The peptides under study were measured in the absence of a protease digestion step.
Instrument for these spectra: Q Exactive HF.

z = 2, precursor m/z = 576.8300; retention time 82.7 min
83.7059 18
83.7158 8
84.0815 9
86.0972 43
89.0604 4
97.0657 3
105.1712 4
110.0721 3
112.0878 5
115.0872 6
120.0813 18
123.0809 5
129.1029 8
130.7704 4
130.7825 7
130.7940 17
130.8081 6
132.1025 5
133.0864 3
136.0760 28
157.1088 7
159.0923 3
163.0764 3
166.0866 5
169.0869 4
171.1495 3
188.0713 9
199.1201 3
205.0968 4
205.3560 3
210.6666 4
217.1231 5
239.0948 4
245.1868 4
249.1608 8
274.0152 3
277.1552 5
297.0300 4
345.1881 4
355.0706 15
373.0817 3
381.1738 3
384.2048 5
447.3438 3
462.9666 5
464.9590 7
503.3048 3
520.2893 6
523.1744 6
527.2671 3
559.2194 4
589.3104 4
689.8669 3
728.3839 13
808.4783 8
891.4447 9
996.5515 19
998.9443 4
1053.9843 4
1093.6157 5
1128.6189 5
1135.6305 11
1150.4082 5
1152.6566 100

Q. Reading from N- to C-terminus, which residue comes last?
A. Leucine or isoleucine, L/I.

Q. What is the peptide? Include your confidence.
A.
1. RSTPFRYLL - high, 99%

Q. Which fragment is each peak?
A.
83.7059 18 unknown
83.7158 8 unknown
84.0815 9 unknown
86.0972 43 imm L/I
89.0604 4 unknown
97.0657 3 unknown
105.1712 4 unknown
110.0721 3 unknown
112.0878 5 imm R-NH3
115.0872 6 unknown
120.0813 18 imm F
123.0809 5 unknown
129.1029 8 unknown
130.7704 4 unknown
130.7825 7 unknown
130.7940 17 unknown
130.8081 6 unknown
132.1025 5 y1+
133.0864 3 unknown
136.0760 28 imm Y
157.1088 7 unknown
159.0923 3 unknown
163.0764 3 unknown
166.0866 5 unknown
169.0869 4 unknown
171.1495 3 unknown
188.0713 9 unknown
199.1201 3 unknown
205.0968 4 unknown
205.3560 3 unknown
210.6666 4 unknown
217.1231 5 unknown
239.0948 4 unknown
245.1868 4 y2+
249.1608 8 unknown
274.0152 3 unknown
277.1552 5 unknown
297.0300 4 unknown
345.1881 4 b3+
355.0706 15 unknown
373.0817 3 unknown
381.1738 3 unknown
384.2048 5 unknown
447.3438 3 unknown
462.9666 5 unknown
464.9590 7 unknown
503.3048 3 unknown
520.2893 6 unknown
523.1744 6 unknown
527.2671 3 unknown
559.2194 4 unknown
589.3104 4 b5+
689.8669 3 unknown
728.3839 13 b6-NH3+
808.4783 8 y6+
891.4447 9 b7-NH3+
996.5515 19 y8+
998.9443 4 unknown
1053.9843 4 unknown
1093.6157 5 unknown
1128.6189 5 unknown
1135.6305 11 unknown
1150.4082 5 unknown
1152.6566 100 parent+

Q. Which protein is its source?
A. Proteasome assembly chaperone 2 (PSMG2, Q969U7), residues 135 to 143.

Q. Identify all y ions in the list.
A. y1, y2, y6 and y8.

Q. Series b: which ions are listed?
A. b3 and b5.